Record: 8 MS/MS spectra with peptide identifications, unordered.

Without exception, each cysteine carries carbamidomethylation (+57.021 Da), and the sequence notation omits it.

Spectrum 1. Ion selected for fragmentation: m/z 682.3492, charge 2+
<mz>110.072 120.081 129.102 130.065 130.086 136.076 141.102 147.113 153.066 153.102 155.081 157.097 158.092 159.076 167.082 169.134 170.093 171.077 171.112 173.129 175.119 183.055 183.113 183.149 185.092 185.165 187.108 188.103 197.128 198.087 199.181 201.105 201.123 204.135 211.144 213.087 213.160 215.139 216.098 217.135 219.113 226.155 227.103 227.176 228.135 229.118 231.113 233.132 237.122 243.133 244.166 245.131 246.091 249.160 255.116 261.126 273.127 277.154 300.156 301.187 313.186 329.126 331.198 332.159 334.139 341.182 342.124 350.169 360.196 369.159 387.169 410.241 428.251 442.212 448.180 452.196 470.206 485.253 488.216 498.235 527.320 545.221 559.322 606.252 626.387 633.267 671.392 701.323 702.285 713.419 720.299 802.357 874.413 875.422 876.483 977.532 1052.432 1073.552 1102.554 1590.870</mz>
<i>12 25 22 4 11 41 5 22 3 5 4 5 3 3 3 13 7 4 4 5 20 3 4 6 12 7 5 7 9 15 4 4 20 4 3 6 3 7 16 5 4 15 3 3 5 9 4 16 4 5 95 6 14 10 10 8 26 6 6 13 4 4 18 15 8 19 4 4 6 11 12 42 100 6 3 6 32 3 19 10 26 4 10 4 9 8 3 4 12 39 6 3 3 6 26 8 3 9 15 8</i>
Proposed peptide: (+27.99)-IMNTYSVVPSPK [90%]
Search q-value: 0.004
Labelled peaks: 129.102 = y1-H2O+ | 130.086 = y1-NH3+ | 136.076 = imm Y | 147.113 = y1+ | 157.097 = internal PS-CO | 167.082 = internal PS-H2O | 169.134 = internal VP-CO | 185.092 = internal PS | 187.108 = internal SV | 188.103 = internal NT-CO | 197.128 = internal VP | 198.087 = internal NT-H2O | 216.098 = internal NT | 226.155 = y2-H2O+ | 244.166 = y2+ | 245.131 = a2+ | 246.091 = internal MN | 255.116 = b2-H2O+ | 273.127 = b2+ | 313.186 = y3-H2O+ | 331.198 = y3+ | 332.159 = internal YSV-H2O | 350.169 = internal YSV | 369.159 = b3-H2O+ | 387.169 = b3+ | 410.241 = y4-H2O+ | 428.251 = y4+ | 470.206 = b4-H2O+ | 488.216 = b4+ | 527.320 = y5+ | 626.387 = y6+ | 633.267 = b5-H2O+ | 713.419 = y7+ | 720.299 = b6-H2O+ | 876.483 = y8+ | 977.532 = y9+

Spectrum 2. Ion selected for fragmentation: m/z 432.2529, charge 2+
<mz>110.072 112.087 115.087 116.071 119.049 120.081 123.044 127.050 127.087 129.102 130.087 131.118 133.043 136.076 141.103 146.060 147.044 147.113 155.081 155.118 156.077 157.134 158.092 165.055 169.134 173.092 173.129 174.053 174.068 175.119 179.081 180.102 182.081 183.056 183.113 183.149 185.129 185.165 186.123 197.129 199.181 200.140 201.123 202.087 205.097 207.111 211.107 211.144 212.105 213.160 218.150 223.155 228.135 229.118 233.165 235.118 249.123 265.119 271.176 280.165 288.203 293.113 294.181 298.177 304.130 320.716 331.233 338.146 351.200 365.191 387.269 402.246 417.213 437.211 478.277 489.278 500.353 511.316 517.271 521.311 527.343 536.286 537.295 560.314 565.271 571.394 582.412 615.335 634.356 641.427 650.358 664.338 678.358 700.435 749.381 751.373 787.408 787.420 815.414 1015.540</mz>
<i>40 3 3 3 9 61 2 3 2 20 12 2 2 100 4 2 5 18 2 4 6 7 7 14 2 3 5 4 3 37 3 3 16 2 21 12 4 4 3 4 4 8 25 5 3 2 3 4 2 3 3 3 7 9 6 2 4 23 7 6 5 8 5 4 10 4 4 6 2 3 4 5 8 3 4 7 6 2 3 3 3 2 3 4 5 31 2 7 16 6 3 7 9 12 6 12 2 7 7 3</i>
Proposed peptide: YEALVLR [99%]
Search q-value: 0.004
Labelled peaks: 112.087 = imm R-NH3 | 136.076 = imm Y | 158.092 = y1-NH3+ | 175.119 = y1+ | 265.119 = a2+ | 271.176 = y2-NH3+ | 288.203 = y2+ | 293.113 = b2+ | 387.269 = y3+ | 500.353 = y4+ | 571.394 = y5+ | 700.435 = y6+

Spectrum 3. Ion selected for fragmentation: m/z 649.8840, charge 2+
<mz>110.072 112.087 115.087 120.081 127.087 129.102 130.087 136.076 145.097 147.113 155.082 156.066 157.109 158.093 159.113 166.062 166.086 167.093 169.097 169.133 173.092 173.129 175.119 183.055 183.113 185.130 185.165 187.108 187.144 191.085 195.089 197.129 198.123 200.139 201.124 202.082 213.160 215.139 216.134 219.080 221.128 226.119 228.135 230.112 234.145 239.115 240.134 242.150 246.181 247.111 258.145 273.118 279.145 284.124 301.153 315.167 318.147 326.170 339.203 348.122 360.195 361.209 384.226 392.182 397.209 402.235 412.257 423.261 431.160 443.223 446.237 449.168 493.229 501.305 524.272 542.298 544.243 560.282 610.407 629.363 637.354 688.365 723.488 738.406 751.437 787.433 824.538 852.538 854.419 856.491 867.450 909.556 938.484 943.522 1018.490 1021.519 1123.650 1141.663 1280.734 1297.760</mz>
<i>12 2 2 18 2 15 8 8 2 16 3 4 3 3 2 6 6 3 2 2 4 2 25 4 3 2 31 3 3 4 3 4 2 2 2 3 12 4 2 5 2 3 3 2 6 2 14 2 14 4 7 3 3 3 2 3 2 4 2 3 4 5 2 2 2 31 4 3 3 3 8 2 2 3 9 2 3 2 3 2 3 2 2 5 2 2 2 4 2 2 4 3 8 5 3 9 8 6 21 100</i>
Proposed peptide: RGALIVIEGVDR with an M+1 precursor [90%]
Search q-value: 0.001
Labelled peaks: 112.087 = imm R-NH3 | 157.109 = y1-H2O+ | 158.093 = y1-NH3+ | 175.119 = y1+ | 273.118 = y2-NH3+ | 446.237 = y4+ | 610.407 = b6+ | 688.365 = y6+ | 723.488 = b7+ | 787.433 = y7+ | 824.538 = a8+ | 852.538 = b8+ | 909.556 = b9+ | 1123.650 = b11+ | 1141.663 = y11+ | 1297.760 = parent+

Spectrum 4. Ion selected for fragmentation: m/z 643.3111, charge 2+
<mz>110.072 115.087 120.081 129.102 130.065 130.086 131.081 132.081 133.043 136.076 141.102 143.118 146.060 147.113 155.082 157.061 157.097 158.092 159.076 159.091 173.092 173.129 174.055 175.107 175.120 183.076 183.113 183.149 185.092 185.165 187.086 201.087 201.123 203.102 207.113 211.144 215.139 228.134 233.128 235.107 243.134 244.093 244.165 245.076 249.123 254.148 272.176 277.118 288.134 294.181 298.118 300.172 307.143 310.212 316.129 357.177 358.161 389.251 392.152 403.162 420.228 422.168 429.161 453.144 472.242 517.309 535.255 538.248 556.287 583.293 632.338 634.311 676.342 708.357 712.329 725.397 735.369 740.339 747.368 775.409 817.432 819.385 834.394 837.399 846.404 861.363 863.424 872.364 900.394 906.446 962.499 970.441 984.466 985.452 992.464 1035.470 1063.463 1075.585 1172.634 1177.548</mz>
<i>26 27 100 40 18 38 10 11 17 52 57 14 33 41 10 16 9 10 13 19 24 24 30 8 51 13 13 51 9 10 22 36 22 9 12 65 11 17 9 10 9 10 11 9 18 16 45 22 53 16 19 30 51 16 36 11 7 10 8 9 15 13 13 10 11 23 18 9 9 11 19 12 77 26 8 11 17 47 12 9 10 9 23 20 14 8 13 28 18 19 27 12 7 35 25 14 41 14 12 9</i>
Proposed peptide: LWICEYCLK with an M+1 precursor [90%]
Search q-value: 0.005
Labelled peaks: 129.102 = y1-H2O+ | 130.086 = y1-NH3+ | 133.043 = imm C(cam) | 136.076 = imm Y | 147.113 = y1+ | 159.091 = imm W | 272.176 = a2+ | 300.172 = b2+ | 420.228 = y3+ | 583.293 = y4+ | 712.329 = y5+ | 872.364 = y6+ | 985.452 = y7+

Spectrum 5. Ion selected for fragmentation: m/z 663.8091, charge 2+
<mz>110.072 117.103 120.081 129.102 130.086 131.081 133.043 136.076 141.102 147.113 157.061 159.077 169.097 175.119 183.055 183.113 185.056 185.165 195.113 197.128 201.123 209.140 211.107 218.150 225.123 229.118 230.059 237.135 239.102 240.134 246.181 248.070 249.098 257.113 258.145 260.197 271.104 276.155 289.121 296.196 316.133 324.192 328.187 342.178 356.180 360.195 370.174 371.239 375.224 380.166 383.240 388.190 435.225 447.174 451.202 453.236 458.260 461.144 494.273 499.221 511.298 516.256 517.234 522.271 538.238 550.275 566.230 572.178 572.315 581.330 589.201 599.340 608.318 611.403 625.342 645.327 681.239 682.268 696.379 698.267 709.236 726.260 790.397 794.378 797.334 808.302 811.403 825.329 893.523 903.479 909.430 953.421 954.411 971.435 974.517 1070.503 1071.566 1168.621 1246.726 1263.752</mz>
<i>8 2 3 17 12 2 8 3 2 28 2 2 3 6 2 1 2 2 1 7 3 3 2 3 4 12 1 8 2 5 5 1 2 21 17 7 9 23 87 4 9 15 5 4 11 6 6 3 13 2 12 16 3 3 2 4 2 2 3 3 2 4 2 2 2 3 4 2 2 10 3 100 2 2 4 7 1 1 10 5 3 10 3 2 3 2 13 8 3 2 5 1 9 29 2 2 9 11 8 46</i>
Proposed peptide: (+27.99)-DLVCDANQHVK [85%]; alternatively anything else [15%]
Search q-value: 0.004
Labelled peaks: 110.072 = imm H | 129.102 = y1-H2O+ | 130.086 = y1-NH3+ | 133.043 = imm C(cam) | 147.113 = y1+ | 229.118 = a2+ | 239.102 = b2-H2O+ | 246.181 = y2+ | 257.113 = b2+ | 328.187 = a3+ | 356.180 = b3+ | 380.166 = internal NQH | 383.240 = y3+ | 451.202 = internal ANQH | 461.144 = internal CDAN | 494.273 = y4-NH3+ | 511.298 = y4+ | 608.318 = y5-NH3+ | 625.342 = y5+ | 696.379 = y6+ | 794.378 = y7-NH3+ | 811.403 = y7+ | 953.421 = y8-H2O+ | 954.411 = y8-NH3+ | 971.435 = y8+ | 1070.503 = y9+

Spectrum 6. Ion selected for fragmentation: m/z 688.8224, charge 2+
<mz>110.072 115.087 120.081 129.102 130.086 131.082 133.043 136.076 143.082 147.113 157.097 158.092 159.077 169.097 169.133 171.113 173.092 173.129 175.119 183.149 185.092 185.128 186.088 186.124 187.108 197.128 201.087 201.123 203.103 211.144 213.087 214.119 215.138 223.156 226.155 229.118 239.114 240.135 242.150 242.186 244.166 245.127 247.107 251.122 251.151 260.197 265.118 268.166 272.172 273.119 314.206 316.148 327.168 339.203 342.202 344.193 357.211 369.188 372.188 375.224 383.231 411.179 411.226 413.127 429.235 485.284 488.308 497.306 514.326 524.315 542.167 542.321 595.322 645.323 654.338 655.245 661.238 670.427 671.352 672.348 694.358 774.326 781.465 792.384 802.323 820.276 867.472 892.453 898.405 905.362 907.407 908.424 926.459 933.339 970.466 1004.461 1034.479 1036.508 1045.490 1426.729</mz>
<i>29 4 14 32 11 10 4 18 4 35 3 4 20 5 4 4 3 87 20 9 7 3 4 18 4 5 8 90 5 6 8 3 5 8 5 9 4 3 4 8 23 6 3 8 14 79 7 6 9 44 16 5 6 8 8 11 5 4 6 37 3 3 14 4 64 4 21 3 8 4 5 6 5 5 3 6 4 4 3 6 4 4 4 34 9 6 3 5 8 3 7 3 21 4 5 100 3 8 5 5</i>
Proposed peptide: SANVPDFCVNPR with an M+1 precursor [90%]
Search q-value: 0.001
Labelled peaks: 120.081 = imm F | 131.082 = a2+ | 133.043 = imm C(cam) | 158.092 = y1-NH3+ | 159.077 = b2+ | 175.119 = y1+ | 245.127 = a3+ | 272.172 = y2+ | 273.119 = b3+ | 344.193 = a4+ | 369.188 = y3-NH3+ | 372.188 = b4+ | 485.284 = y4+ | 792.384 = y6+ | 907.407 = y7+ | 1004.461 = y8+

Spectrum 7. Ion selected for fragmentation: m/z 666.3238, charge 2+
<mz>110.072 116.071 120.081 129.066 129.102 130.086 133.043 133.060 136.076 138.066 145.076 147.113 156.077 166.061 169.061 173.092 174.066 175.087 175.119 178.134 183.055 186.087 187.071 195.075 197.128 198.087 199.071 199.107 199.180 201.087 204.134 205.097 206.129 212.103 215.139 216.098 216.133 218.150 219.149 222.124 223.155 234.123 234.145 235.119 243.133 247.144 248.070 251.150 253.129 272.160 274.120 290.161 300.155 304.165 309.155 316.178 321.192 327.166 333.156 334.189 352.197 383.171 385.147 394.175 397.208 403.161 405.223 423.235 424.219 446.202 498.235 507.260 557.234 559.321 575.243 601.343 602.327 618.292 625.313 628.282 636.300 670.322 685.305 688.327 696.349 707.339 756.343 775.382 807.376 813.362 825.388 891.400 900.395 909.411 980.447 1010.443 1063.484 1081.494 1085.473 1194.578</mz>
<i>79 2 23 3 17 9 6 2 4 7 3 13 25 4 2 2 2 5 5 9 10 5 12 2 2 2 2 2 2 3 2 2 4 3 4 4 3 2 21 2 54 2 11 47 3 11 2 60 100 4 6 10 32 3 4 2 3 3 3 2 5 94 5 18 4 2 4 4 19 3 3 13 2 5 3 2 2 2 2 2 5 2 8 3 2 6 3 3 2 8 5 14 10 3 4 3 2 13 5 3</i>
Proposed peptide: HLTAW(+15.99)AELCSK [90%]
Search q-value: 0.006
Labelled peaks: 110.072 = imm H | 129.102 = y1-H2O+ | 130.086 = y1-NH3+ | 133.043 = imm C(cam) | 147.113 = y1+ | 216.133 = y2-H2O+ | 223.155 = a2+ | 234.145 = y2+ | 251.150 = b2+ | 334.189 = b3-H2O+ | 352.197 = b3+ | 385.147 = internal W(+15.99)AE-H2O | 394.175 = y3+ | 403.161 = internal W(+15.99)AE | 405.223 = b4-H2O+ | 423.235 = b4+ | 446.202 = y7-H2O++ | 507.260 = y4+ | 618.292 = y5-H2O+ | 625.313 = b5+ | 636.300 = y5+ | 696.349 = b6+ | 707.339 = y6+ | 807.376 = b7-H2O+ | 825.388 = b7+ | 891.400 = y7-H2O+ | 909.411 = y7+ | 980.447 = y8+ | 1063.484 = y9-H2O+ | 1081.494 = y9+ | 1194.578 = y10+

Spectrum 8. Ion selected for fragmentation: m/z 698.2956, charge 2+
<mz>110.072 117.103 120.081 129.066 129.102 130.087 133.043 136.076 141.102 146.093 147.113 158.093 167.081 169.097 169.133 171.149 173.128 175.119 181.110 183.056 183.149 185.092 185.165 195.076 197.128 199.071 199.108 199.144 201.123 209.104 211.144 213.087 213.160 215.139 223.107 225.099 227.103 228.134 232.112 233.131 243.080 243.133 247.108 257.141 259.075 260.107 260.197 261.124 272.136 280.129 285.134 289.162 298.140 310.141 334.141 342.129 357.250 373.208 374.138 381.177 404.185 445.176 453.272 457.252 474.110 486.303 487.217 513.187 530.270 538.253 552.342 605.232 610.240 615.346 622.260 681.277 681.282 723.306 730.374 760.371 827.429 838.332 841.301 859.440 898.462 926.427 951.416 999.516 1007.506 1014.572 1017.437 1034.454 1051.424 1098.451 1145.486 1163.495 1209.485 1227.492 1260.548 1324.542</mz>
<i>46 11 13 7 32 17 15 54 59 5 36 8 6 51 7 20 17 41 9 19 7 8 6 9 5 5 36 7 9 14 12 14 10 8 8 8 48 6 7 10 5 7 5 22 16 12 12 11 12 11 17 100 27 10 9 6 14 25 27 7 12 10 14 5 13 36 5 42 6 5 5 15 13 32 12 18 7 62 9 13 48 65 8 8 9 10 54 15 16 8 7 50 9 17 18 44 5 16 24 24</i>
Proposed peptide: APEM(+15.99)LDTW(+31.99)DNR [90%]
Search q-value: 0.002
Labelled peaks: 141.102 = a2+ | 158.093 = y1-NH3+ | 169.097 = b2+ | 175.119 = y1+ | 272.136 = y2-NH3+ | 280.129 = b3-H2O+ | 289.162 = y2+ | 298.140 = b3+ | 374.138 = internal PEM(+15.99) | 381.177 = b4-CH4SO+ | 404.185 = y3+ | 445.176 = b4+ | 605.232 = y4-NH3+ | 622.260 = y4+ | 723.306 = y5+ | 838.332 = y6+ | 951.416 = y7+ | 1034.454 = y8-CH4SO+ | 1098.451 = y8+ | 1163.495 = y9-CH4SO+ | 1209.485 = y9-H2O+ | 1227.492 = y9+ | 1260.548 = y10-CH4SO+ | 1324.542 = y10+

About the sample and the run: Species listed for the study: Spodoptera frugiperda and Trichoplusia ni. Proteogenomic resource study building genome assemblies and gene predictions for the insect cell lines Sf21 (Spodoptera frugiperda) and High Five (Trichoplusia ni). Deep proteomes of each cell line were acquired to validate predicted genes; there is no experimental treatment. The peptides result from digestion with trypsin. Where isotope peaks gave a fragment's charge, it was converted to its singly charged m/z.